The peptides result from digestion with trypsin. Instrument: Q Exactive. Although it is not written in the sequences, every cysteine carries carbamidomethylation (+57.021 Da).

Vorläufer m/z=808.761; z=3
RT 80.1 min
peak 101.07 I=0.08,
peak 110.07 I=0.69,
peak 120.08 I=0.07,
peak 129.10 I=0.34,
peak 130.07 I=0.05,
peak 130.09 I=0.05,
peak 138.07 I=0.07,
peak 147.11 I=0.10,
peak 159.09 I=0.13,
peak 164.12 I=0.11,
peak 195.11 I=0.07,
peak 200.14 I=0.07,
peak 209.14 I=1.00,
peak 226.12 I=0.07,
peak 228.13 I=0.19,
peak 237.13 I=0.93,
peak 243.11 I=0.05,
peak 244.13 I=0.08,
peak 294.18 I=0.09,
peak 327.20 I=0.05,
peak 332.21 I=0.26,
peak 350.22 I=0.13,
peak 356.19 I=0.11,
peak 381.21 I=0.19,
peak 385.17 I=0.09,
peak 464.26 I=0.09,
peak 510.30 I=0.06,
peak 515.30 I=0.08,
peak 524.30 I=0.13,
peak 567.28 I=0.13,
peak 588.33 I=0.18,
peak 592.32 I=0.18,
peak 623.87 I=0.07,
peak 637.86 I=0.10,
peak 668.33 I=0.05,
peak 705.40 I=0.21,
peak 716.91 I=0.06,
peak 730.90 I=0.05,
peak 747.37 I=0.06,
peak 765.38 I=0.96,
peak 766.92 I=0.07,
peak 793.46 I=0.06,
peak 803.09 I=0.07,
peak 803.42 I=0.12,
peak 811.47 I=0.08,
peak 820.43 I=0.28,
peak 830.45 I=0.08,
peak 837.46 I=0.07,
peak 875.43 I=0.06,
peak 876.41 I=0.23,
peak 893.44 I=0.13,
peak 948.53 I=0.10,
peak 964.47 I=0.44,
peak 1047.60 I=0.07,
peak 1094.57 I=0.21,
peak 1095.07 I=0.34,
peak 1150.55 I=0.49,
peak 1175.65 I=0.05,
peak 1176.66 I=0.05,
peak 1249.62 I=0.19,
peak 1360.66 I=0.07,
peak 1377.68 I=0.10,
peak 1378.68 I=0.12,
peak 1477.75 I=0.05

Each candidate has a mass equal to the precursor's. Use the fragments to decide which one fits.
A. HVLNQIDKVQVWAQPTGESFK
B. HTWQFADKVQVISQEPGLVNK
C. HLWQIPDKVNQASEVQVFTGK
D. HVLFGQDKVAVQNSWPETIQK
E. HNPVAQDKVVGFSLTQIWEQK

HVLNQIDKVQVWAQPTGESFK, labeled A. Matched b and y ions: 26 for A, 1 for B, 1 for C, 4 for D and 1 for E.

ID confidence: near certain
Fragment ions: 101.07 [imm. Q]; 110.07 [imm. H]; 120.08 [imm. F]; 129.10 [y1-H2O+]; 130.09 [y1-NH3+]; 147.11 [y1+]; 159.09 [imm. W]; 200.14 [int(LN-CO)]; 209.14 [a2+]; 226.12 [int(QP)]; 228.13 [int(LN)]; 237.13 [b2+]; 243.11 [int(NQ)]; 244.13 [int(DK)]; 294.18 [y2+]; 327.20 [int(VLN)]; 332.21 [b3-H2O+]; 350.22 [b3+]; 356.19 [int(LNQ)]; 381.21 [y3+]; 385.17 [int(PTGE)]; 464.26 [b4+]; 515.30 [b9-H2O++]; 524.30 [b9++]; 567.28 [y5+]; 588.33 [b10++]; 592.32 [b5+]; 637.86 [b11++]; 668.33 [y6+]; 705.40 [b6+]; 730.90 [b12++]; 747.37 [y7-H2O+]; 765.38 [y7+]; 803.09 [precursor-NH3+++]; 803.42 [precursor-NH3+++ 13C]; 820.43 [b7+]; 830.45 [b14++]; 875.43 [y8-H2O+]; 876.41 [y8-NH3+]; 893.44 [y8+]; 948.53 [b8+]; 964.47 [y9+]; 1047.60 [b9+]; 1094.57 [y19++]; 1095.07 [y19++ 13C]; 1150.55 [y10+]; 1175.65 [b10+]; 1176.66 [b10+ 13C]; 1249.62 [y11+]; 1360.66 [y12-NH3+]; 1377.68 [y12+]; 1378.68 [y12+ 13C]